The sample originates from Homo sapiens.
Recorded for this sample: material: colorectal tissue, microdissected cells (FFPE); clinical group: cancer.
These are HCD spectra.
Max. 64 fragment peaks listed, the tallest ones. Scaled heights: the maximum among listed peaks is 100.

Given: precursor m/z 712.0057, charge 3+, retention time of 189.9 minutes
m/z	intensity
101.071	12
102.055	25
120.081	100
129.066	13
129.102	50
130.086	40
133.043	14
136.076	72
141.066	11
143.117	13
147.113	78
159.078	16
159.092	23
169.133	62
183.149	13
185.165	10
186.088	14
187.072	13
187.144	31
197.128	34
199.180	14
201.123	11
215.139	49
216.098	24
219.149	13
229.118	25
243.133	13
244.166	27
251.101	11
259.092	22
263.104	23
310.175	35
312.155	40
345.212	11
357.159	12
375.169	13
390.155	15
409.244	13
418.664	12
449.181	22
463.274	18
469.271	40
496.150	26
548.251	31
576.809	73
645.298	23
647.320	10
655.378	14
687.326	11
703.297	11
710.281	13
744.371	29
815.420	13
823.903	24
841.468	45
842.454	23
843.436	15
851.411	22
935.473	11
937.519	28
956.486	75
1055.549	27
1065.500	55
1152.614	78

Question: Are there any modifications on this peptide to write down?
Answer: Affirmative: carbamidomethylation on C3.

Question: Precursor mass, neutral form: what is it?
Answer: 2132.995 Da, from (m/z − 1.00728) × 3.

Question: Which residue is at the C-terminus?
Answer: The residue is lysine (K).

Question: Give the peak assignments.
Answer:
147.113 y1 +K
310.175 y2 +Y
409.244 y3 +V
655.378 y5 +FV
841.468 y6 +W
956.486 y7 +D
1055.549 y8 +V
1152.614 y9 +P
576.809 y9^2+
215.139 b2 +LT
375.169 b3 +C[Carbamidomethyl]
710.281 b6 +YGD
129.102 y1-H2O
130.086 y1-NH3
197.128 b2-H2O
357.159 b3-H2O
187.144 a2
186.088 internal GQ
312.155 internal PVD
449.181 internal DWF
496.150 internal C[Carbamidomethyl]YGD
548.251 internal VDWF
645.298 internal PVDWF
744.371 internal PVDWFV
101.071 imm(Q)
120.081 imm(F)
133.043 imm(C(cam))
136.076 imm(Y)
159.092 imm(W)

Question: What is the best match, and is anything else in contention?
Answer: LTC[Carbamidomethyl]YGDSGQPVDWFVVYK (prob. 99%)

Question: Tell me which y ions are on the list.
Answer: y1, y2, y3, y5, y6, y7, y8 and y9.

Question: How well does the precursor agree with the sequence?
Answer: The error is +3.5 ppm, given a calculated m/z of 712.0032.

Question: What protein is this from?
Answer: Deoxyribonuclease-2-alpha (DNASE2, O00115), residues 17 to 34.